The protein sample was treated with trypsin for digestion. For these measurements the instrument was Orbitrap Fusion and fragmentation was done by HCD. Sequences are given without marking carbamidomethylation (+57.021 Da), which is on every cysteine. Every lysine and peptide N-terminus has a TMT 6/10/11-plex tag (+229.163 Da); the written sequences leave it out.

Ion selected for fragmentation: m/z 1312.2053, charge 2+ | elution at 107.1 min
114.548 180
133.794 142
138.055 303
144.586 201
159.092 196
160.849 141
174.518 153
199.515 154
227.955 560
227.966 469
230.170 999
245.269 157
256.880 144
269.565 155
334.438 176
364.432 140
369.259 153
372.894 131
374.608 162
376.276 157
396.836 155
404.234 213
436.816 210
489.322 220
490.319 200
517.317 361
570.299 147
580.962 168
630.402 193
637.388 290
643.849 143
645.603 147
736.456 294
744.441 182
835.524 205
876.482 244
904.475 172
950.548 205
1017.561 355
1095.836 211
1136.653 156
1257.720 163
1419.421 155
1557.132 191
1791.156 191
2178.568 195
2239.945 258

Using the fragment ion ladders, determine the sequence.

A neutral mass of 2622.396 Da follows from the precursor at m/z 1312.2053 with charge 2+.

Start at 19.018 (water plus a proton) and follow the y series from the C-terminus:
y1 376.276: +357.258 = K(+229.16)
y2 490.319: +114.043 = N
y3 637.388: +147.069 = F
y4 736.456: +99.068 = V
y5 835.524: +99.068 = V
y6 950.548: +115.024 = D
From the final y ion to the full peptide (MH+): 1672.86 = an unassigned stretch

From the N-terminus, the b series, with one proton (1.007) as its origin:
b2 404.234: +403.227 = possibly S + S, after taking off the terminal +229.16
b3 517.317: +113.083 = L/I
b4 630.402: +113.085 = L/I
b5 744.441: +114.039 = N
b6 904.475: +160.034 = C(+57.02)
b7 1017.561: +113.086 = L/I

b 1017.561 plus y 950.548 differs from the neutral mass plus two protons by 656.30 = an unassigned stretch

That gives (403.227 Da)LLNCL(656.30 Da)DVVFNK; these steps do not settle the rest. Read L as L or I.

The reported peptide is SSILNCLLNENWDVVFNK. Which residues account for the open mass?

403.227: [TMT6plex]-SS, 403.227 by calculation
656.30: LNENW, 656.292 by calculation
The whole peptide comes to 2622.388 Da, against 2622.396 measured.

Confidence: very strong, 99%
Peak assignments:
159.092,Imm-W
230.170,cleaved tag
376.276,y1
404.234,b2
489.322,a3
490.319,y2
517.317,b3
630.402,b4
637.388,y3
736.456,y4
744.441,b5
835.524,y5
876.482,a6
904.475,b6
950.548,y6
1017.561,b7